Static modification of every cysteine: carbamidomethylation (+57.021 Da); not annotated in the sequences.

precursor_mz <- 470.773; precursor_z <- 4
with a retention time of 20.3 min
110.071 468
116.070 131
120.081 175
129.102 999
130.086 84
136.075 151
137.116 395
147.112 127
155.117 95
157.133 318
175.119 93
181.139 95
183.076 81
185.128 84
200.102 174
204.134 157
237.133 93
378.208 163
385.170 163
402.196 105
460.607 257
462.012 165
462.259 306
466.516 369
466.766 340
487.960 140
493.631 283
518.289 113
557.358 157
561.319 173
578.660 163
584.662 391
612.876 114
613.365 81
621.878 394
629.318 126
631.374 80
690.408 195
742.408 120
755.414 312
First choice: KASDVHEVRKVLGEKGK
ID confidence: firm, 99%
Monoisotopic mass: 1879.0639 Da; Protein match: Pyruvate kinase PKM (PKM, P14618); Organism: Homo sapiens; Neutral mass: 1879.063 Da; Residues whose order the peaks leave open: A2-D4, V8-V11, G13-K15
Peak annotations:
110.071 468 <immonium H>
116.070 131 <n/a>
120.081 175 <n/a>
129.102 999 <y1-H2O>
130.086 84 <y1-NH3>
136.075 151 <n/a>
137.116 395 <n/a>
147.112 127 <y1>
155.117 95 <n/a>
157.133 318 <n/a>
175.119 93 <n/a>
181.139 95 <n/a>
183.076 81 <n/a>
185.128 84 <n/a>
200.102 174 <n/a>
204.134 157 <y2>
237.133 93 <int. VH>
378.208 163 <n/a>
385.170 163 <b4-NH3>
402.196 105 <b4>
460.607 257 <y12 3+>
462.012 165 <n/a>
462.259 306 <n/a>
466.516 369 <precursor-NH3 4+>
466.766 340 <precursor-NH3 4+ iso1>
487.960 140 <n/a>
493.631 283 <y13 3+>
518.289 113 <y5>
557.358 157 <y10 2+>
561.319 173 <n/a>
578.660 163 <b16 3+>
584.662 391 <y16 3+>
612.876 114 <y11-H2O 2+>
613.365 81 <y6-H2O>
621.878 394 <y11 2+>
629.318 126 <n/a>
631.374 80 <y6>
690.408 195 <y12 2+>
742.408 120 <n/a>
755.414 312 <n/a>

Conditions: In terms of species, the sample is from Homo sapiens. Conditions of this sample: material: cell lysate; method: SILAC, Q Exactive; silac pair: MCF-10A vs MCF-7. Enzymatic digestion was performed using trypsin. Fragmentation was carried out by HCD.